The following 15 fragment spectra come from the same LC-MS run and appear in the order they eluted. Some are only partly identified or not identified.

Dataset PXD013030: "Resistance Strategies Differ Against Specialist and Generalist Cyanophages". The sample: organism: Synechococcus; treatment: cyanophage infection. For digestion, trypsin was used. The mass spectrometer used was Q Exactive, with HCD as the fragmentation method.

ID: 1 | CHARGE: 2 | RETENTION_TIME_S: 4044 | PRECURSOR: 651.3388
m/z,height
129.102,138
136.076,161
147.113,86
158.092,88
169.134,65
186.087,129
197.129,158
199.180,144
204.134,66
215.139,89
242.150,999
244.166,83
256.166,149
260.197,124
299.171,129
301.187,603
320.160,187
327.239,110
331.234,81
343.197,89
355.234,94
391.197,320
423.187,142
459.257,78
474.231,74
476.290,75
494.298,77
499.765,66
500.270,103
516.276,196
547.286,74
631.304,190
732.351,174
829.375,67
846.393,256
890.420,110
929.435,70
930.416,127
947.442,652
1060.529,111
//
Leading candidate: ALGLTD[+57.0215]GEIAER, 15%; ALGLTDGE[+57.0215]IAER, 15%; ALGLTDGEIAE[+57.0215]R, 10%; anything else, 60%
Fragment annotation for the leading candidate: 158.092 (y1-NH3), 242.150 (b3), 327.239 (a4), 355.234 (b4), 829.375 (y7-NH3), 846.393 (y7), 929.435 (y8-H2O), 930.416 (y8-NH3), 947.442 (y8), 1060.529 (y9)

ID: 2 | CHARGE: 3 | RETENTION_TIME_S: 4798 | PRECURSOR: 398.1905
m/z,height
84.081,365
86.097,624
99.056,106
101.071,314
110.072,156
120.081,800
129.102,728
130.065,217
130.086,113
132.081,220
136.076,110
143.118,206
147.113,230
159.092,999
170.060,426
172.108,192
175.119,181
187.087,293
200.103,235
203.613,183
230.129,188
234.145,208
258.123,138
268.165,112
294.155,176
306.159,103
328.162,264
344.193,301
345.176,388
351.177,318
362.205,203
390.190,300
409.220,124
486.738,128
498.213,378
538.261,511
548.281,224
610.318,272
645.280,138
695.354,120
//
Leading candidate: [+57.0215]-VHGM[+15.9949]FWQSK, 65%; VH[+57.0215]GM[+15.9949]FWQSK, 5%; anything else, 30%
Fragment annotation for the leading candidate: 84.081 (immonium K-NH3), 101.071 (immonium Q), 110.072 (immonium H), 120.081 (immonium F), 129.102 (a1), 130.086 (y1-NH3), 147.113 (y1), 159.092 (immonium W), 234.145 (y2), 294.155 (b2), 344.193 (y3-H2O), 345.176 (y3-NH3), 351.177 (b3), 362.205 (y3), 498.213 (b4), 548.281 (y4), 645.280 (b5), 695.354 (y5)

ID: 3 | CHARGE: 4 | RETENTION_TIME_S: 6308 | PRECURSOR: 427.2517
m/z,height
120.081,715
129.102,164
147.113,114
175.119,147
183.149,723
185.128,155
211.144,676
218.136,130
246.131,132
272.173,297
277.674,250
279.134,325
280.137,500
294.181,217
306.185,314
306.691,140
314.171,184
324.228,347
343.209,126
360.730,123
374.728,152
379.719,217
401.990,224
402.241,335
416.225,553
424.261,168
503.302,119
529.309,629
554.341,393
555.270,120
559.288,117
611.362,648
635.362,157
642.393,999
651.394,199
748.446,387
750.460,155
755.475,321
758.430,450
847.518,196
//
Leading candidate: TPLRPGGGIVFGPK[+57.0215]PR, 40%; anything else, 60%
Fragment annotation: 120.081 (immonium F), 175.119 (y1), 272.173 (y2), 277.674 (y4++), 294.181 (b3-H2O), 306.185 (y5++), 343.209 (y9+++), 379.719 (y6++), 401.990 (y15++++), 402.241 (y15++++ isotope), 503.302 (y14+++), 554.341 (y4), 611.362 (y5), 758.430 (y6)

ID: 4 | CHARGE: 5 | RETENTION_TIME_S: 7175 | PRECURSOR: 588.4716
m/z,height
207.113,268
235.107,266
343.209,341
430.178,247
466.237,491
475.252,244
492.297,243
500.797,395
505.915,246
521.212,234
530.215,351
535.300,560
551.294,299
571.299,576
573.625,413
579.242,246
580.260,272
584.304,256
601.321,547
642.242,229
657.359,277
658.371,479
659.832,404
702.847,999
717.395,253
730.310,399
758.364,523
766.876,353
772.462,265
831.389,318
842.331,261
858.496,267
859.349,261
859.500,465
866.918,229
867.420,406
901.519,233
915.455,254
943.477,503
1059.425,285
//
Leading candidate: QDRDSGAEAEFAEQSSESKEH[+57.0215]AGLFR, 20%; QDRDSGAEAEFAEQSSESK[+57.0215]EHAGLFR, 10%; QDRDSGAEAEFAEQSSESKE[+57.0215]HAGLFR, 5%; anything else, 65%
Fragment annotation for the leading candidate: 430.178 (b8++), 492.297 (y4), 521.212 (b10-H2O++), 530.215 (b10++), 551.294 (y9++), 642.242 (b6-NH3), 702.847 (y12++), 730.310 (b7), 758.364 (y13-NH3++), 766.876 (y13++), 831.389 (y14++), 842.331 (b8-NH3), 859.349 (b8), 866.918 (y15++), 867.420 (y15++ isotope), 1059.425 (b10)

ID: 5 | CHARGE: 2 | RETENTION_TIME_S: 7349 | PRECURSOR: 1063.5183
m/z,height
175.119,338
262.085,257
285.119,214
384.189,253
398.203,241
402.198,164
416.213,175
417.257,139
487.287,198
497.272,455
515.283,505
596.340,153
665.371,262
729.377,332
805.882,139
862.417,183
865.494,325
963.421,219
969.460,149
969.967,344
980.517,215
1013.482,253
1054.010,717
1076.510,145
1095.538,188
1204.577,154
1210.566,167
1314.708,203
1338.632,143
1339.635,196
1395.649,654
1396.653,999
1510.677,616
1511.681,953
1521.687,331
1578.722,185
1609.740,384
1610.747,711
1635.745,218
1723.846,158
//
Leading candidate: VSGGTIVDGGADDDSLTFNKR isolated at M+2, 99%
Monoisotopic mass: 2123.0131 Da; Intensity explained: 76%
Fragment annotation: 175.119 (y1), 384.189 (b5-H2O), 402.198 (b5), 417.257 (y3), 487.287 (a6), 497.272 (b6-H2O), 515.283 (b6), 596.340 (b7-H2O), 665.371 (y5), 729.377 (b8), 865.494 (y7), 969.460 (y19++), 969.967 (y19++ isotope), 980.517 (y8), 1054.010 (parent-NH3++), 1095.538 (y9), 1210.566 (y10), 1338.632 (y12), 1339.635 (y12 isotope), 1395.649 (y13), 1396.653 (y13 isotope), 1510.677 (y14), 1511.681 (y14 isotope), 1609.740 (y15), 1610.747 (y15 isotope)

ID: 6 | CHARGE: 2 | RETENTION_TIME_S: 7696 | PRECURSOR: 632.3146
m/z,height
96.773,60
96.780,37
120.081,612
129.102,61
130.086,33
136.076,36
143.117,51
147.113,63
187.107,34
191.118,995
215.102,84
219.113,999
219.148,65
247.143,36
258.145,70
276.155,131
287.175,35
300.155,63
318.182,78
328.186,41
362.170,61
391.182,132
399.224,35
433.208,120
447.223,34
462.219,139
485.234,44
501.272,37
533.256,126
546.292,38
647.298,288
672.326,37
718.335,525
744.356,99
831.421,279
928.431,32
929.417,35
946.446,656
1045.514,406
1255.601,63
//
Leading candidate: AFVDLANAADEK, 99%
Monoisotopic mass: 1262.6143 Da; Mass error: +0.3 ppm; Intensity explained: 92%; Cleavage: one end was not made by the enzyme
Fragment annotation: 120.081 (immonium F), 129.102 (y1-H2O), 130.086 (y1-NH3), 147.113 (y1), 187.107 (int(VD-CO)), 191.118 (a2), 215.102 (int(VD)), 219.113 (b2), 219.148 (int(FV-CO)), 247.143 (int(FV)), 258.145 (y2-H2O), 276.155 (y2), 300.155 (int(DLA)), 318.182 (b3), 328.186 (int(VDL)), 362.170 (int(FVD)), 391.182 (y3), 399.224 (int(VDLA)), 433.208 (b4), 462.219 (y4), 533.256 (y5), 546.292 (b5), 647.298 (y6), 718.335 (y7), 831.421 (y8), 928.431 (y9-H2O), 929.417 (y9-NH3), 946.446 (y9), 1045.514 (y10)

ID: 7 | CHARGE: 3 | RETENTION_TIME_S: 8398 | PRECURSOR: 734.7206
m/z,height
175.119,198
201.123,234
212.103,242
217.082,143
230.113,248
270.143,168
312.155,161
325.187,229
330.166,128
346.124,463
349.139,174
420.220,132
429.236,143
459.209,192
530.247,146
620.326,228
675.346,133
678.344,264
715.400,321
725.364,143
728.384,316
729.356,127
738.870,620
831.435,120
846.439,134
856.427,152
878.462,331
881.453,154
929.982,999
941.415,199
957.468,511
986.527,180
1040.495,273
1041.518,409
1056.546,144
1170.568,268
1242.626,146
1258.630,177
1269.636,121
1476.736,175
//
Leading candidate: QTLPATLPHWTVHEQSISR isolated at M+1, 90%
Monoisotopic mass: 2200.1389 Da; Intensity explained: 44%
Fragment annotation: 175.119 (y1), 212.103 (b2-H2O), 230.113 (b2), 270.143 (int(PAT)), 325.187 (b3-H2O), 620.326 (y16+++), 728.384 (parent-H2O+++), 738.870 (y12++), 856.427 (y7), 881.453 (y15++), 929.982 (y16++), 986.527 (y17++), 1056.546 (y9), 1242.626 (y10), 1476.736 (y12)

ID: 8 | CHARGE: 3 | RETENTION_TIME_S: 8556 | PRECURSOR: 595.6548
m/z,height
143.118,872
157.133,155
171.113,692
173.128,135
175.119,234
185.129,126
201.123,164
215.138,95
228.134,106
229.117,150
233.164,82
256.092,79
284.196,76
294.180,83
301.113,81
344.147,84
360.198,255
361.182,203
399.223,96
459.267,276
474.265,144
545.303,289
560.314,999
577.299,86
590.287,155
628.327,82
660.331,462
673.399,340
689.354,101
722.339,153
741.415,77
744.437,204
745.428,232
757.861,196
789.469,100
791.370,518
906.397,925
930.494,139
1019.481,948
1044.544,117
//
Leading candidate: LASIENIN[+0.9840]GQAITVANR, 65%; LASIENINGQ[+0.9840]AITVANR, 35%
Fragment annotation for the leading candidate: 157.133 (a2), 175.119 (y1), 185.129 (b2), 301.113 (int(N[+0.9840]GQ)), 360.198 (y3), 459.267 (y4), 560.314 (y5), 628.327 (b6), 673.399 (y6), 741.415 (b7), 744.437 (y7), 1044.544 (y10)

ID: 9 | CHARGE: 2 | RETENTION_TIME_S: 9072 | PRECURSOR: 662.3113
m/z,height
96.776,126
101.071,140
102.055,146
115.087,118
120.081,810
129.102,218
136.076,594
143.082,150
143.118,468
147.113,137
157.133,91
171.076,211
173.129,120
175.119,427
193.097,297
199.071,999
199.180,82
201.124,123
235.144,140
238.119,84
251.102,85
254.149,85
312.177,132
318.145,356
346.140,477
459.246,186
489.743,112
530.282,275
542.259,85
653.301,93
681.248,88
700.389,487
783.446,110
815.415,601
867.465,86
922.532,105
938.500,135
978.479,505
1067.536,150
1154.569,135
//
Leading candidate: [+26.0157]-DGFYDGLAFHR, 90%
Monoisotopic mass: 1322.6044 Da; Mass error: +2.8 ppm; Intensity explained: 65%
Fragment annotation: 120.081 (immonium F), 136.076 (immonium Y), 171.076 (a2), 175.119 (y1), 199.071 (b2), 312.177 (y2), 318.145 (a3), 346.140 (b3), 459.246 (y3), 489.743 (y8++), 530.282 (y4), 653.301 (parent-H2O++), 681.248 (b6), 700.389 (y6), 815.415 (y7), 978.479 (y8)

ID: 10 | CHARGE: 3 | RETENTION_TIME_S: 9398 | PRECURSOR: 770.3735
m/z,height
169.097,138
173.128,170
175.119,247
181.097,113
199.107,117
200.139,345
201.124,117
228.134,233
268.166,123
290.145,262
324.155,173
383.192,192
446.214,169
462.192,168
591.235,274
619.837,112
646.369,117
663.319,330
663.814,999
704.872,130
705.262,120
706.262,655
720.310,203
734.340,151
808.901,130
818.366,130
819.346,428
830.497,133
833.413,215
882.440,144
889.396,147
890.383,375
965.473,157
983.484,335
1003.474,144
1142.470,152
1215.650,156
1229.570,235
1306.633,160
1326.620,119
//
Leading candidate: YKENFTVTPPEIALN[+0.9840]EGDDR, 99%
Monoisotopic mass: 2308.0859 Da; Mass error: +5.5 ppm; Intensity explained: 61%
Fragment annotation: 173.128 (int(TV-CO)), 175.119 (y1), 181.097 (int(TP-H2O)), 199.107 (int(TP)), 201.124 (int(TV)), 290.145 (y2), 324.155 (int(PPE)), 462.192 (y4), 591.235 (y5), 663.814 (y12++), 706.262 (y6), 819.346 (y7), 882.440 (b7), 890.383 (y8), 965.473 (b8-H2O), 983.484 (b8), 1003.474 (y9), 1229.570 (y11), 1306.633 (b11), 1326.620 (y12)

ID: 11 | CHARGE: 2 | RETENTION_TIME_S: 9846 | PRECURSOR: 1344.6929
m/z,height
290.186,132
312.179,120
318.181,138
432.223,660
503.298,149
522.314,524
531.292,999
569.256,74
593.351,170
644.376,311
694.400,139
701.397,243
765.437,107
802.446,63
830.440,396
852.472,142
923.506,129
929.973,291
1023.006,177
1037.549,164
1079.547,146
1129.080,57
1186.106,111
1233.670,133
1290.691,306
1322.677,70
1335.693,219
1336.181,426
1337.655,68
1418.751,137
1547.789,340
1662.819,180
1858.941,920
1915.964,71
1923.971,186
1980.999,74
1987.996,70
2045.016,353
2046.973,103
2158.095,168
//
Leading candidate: [+57.0215]-IFNVLGEPVDEQGPVNASATAPIHR, 75%; anything else, 25%
Fragment annotation: 290.186 (a2), 312.179 (y2), 318.181 (b2), 432.223 (b3), 503.298 (a4), 522.314 (y4), 531.292 (b4), 569.256 (int(PVDEQ)), 593.351 (y5), 644.376 (b5), 694.400 (y6), 701.397 (b6), 765.437 (y7), 802.446 (a7), 830.440 (b7), 852.472 (y8), 923.506 (y9), 929.973 (y18++), 1023.006 (y20++), 1037.549 (y10), 1079.547 (y21++), 1129.080 (y22++), 1186.106 (y23++), 1233.670 (y12), 1290.691 (y13), 1335.693 (parent-H2O++), 1336.181 (parent-NH3++), 1418.751 (y14), 1547.789 (y15), 1662.819 (y16), 1858.941 (y18), 1987.996 (y19), 2045.016 (y20), 2158.095 (y21)

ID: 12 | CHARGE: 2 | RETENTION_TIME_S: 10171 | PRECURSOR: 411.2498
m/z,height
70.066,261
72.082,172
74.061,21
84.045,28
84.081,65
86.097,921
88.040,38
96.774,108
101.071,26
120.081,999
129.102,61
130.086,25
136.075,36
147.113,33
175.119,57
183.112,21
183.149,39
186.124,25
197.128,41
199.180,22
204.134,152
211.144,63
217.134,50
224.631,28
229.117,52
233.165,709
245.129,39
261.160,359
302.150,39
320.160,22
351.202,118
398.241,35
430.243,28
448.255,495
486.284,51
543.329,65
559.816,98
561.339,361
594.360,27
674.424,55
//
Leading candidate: FLLPFGK, 99%
Monoisotopic mass: 820.4847 Da; Mass error: +0.4 ppm; Intensity explained: 84%; Cleavage: one end was not made by the enzyme
Fragment annotation: 70.066 (immonium P), 84.081 (immonium K-NH3), 86.097 (immonium L/I), 120.081 (immonium F), 129.102 (y1-H2O), 130.086 (y1-NH3), 147.113 (y1), 183.149 (int(LP-CO)), 186.124 (y2-H2O), 204.134 (y2), 211.144 (int(LP)), 217.134 (int(PF-CO)), 224.631 (y4++), 233.165 (a2), 245.129 (int(PF)), 261.160 (b2), 302.150 (int(PFG)), 351.202 (y3), 430.243 (y4-H2O), 448.255 (y4), 561.339 (y5), 674.424 (y6)

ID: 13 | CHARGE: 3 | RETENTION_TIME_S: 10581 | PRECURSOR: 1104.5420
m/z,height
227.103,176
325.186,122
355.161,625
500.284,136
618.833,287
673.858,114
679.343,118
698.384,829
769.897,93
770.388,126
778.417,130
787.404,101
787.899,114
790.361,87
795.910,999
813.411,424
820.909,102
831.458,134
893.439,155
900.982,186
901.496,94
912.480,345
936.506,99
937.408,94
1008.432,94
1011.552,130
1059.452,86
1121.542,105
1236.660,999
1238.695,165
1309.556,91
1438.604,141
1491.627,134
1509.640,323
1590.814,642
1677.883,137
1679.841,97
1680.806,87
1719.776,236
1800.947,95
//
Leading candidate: SFESPELM[+15.9949]ATEAEAPIPEQPQVVDPTPIDR isolated at M+2, 90%
Monoisotopic mass: 3308.5759 Da; Intensity explained: 83%
Fragment annotation: 227.103 (int(PE)), 325.186 (int(PQV)), 355.161 (int(PEQ)), 500.284 (y4), 618.833 (y11++), 673.858 (y12-H2O++), 679.343 (int(PEQPQV)), 698.384 (y6), 787.404 (y14-NH3++), 787.899 (y14-NH3++ isotope), 790.361 (b7), 795.910 (y14++), 813.411 (y7), 900.982 (y16++), 912.480 (y8), 936.506 (y17++), 1008.432 (b9), 1011.552 (y9), 1236.660 (y11), 1309.556 (b12), 1438.604 (b13), 1491.627 (b14-H2O), 1509.640 (b14), 1590.814 (y14), 1719.776 (b16), 1800.947 (y16)

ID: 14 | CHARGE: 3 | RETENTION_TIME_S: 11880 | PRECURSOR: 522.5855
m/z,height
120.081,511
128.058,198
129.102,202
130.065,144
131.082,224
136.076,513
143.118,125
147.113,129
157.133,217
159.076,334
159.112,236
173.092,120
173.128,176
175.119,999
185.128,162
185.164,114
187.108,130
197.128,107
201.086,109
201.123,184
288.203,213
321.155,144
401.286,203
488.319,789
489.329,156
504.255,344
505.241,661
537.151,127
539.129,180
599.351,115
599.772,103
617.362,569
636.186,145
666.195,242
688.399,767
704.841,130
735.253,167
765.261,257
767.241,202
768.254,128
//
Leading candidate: SALPDEVLAESLIR with an iron(III) ion in place of three protons (+52.911 Da); the site is not settled, 90%
Fragment annotation: 131.082 (a2), 157.133 (int(AL-CO)), 159.076 (b2), 173.092 (int(AE-CO)), 173.128 (int(SL-CO)), 175.119 (y1), 185.128 (int(AL)), 201.086 (int(AE)), 201.123 (int(SL)), 288.203 (y2), 401.286 (y3), 488.319 (y4), 537.151 (b5), 599.351 (y5-H2O), 617.362 (y5), 666.195 (b6), 688.399 (y6), 765.261 (b7)

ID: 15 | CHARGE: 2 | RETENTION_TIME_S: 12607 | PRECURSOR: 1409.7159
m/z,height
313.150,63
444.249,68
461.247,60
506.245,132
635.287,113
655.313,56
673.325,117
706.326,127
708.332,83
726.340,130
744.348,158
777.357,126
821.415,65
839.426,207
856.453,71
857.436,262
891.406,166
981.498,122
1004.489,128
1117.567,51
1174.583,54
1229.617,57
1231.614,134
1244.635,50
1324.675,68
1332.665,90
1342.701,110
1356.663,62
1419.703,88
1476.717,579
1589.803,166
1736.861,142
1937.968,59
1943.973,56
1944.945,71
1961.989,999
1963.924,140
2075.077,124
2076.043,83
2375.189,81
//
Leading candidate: TASALN[+0.9840]GQLPQFIGSTGGLLNAAETEEK, 90%
Monoisotopic mass: 2817.4032 Da; Mass error: +5.0 ppm; Intensity explained: 86%
Fragment annotation: 313.150 (b4-H2O), 444.249 (b5), 506.245 (y4), 635.287 (y5), 706.326 (y6), 726.340 (b8-H2O), 744.348 (b8), 777.357 (y7), 839.426 (b9-H2O), 857.436 (b9), 891.406 (y8), 981.498 (y19++), 1004.489 (y9), 1117.567 (y10), 1174.583 (y11), 1229.617 (b12), 1231.614 (y12), 1244.635 (y24++), 1324.675 (b13-H2O), 1332.665 (y13), 1342.701 (b13), 1419.703 (y14), 1476.717 (y15), 1589.803 (y16), 1736.861 (y17), 1943.973 (y19-H2O), 1944.945 (y19-NH3), 1961.989 (y19), 2075.077 (y20), 2375.189 (y23)